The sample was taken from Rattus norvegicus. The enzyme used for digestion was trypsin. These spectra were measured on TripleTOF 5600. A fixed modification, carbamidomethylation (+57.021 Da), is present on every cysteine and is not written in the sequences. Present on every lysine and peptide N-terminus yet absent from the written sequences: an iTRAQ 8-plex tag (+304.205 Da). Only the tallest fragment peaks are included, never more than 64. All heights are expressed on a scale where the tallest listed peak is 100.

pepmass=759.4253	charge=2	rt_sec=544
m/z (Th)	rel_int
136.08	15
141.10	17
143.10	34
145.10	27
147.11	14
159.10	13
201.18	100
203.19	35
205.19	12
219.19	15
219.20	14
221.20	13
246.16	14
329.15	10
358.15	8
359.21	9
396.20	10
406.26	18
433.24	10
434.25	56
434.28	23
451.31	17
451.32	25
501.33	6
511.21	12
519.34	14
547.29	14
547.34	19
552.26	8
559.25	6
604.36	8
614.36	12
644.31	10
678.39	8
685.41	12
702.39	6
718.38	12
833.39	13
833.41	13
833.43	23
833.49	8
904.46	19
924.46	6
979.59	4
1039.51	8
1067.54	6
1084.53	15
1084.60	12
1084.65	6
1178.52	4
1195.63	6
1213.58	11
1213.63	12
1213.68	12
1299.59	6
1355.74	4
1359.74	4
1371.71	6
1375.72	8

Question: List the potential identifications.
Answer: ELGNDAYK (near certain, 98%)

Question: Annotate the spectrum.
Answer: 406.26 is a1; 434.25 is b1; 451.32 is y1; 519.34 is a2; 547.34 is b2; 604.36 is b3; 685.41 is y3; 833.43 is b5; 904.46 is b6; 1067.54 is b7; 1084.60 is y7